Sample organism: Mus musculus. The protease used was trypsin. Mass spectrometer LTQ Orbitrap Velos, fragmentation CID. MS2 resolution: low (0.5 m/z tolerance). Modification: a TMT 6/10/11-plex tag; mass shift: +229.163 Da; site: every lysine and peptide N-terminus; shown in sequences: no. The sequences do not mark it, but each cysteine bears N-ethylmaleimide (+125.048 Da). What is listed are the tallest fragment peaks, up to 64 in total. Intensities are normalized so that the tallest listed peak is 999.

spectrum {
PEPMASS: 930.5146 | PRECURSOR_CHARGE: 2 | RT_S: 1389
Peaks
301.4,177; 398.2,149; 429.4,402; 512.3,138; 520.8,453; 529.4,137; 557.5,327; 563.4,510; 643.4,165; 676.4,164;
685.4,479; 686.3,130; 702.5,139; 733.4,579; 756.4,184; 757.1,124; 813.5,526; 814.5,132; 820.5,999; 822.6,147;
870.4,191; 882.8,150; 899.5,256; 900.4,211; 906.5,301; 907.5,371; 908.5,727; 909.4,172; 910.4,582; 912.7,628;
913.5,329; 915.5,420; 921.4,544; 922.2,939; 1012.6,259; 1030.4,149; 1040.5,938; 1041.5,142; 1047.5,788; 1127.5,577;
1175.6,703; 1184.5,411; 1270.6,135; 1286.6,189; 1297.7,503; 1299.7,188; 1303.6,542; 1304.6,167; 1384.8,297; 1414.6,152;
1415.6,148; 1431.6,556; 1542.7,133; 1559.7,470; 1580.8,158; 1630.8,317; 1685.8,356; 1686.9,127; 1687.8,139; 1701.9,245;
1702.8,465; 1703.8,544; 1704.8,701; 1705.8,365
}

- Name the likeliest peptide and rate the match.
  {"AQQQQNLSGLSTLSR": "high, 99%"}

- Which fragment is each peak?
  563.4 = y5, 676.4 = y6 +L, 733.4 = y7 +G, 820.5 = y8 +S, 1047.5 = y10 +NL, 1175.6 = y11 +Q, 1303.6 = y12 +Q, 1431.6 = y13 +Q, 1559.7 = y14 +Q, 301.4 = b1 +A, 429.4 = b2 +Q, 557.5 = b3 +Q, 685.4 = b4 +Q, 813.5 = b5 +Q, 1040.5 = b7 +NL, 1127.5 = b8 +S, 1184.5 = b9 +G, 1297.7 = b10 +L, 1384.8 = b11 +S, 1685.8 = b14 +TLS, 1030.4 = y10-NH3, 1286.6 = y12-NH3, 643.4 = y12-H2O++, 1414.6 = y13-NH3, 1542.7 = y14-NH3, 910.4 = b6-NH3, 1580.8 = b13-H2O, 529.4 = a3, 899.5 = a6, 921.4 = prec-H2O++, 686.3 = b4 isotope, 814.5 = b5 isotope, 1041.5 = b7 isotope, 1304.6 = y12 isotope, 1415.6 = y13-NH3 isotope, 1686.9 = b14 isotope

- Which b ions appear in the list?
  b1, b2, b3, b4, b5, b7, b8, b9, b10, b11 and b14.

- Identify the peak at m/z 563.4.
  You are looking at y5 at m/z 563.4, which corresponds to the last 5 residues (STLSR), charge 1+.

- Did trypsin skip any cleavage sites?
  There are none.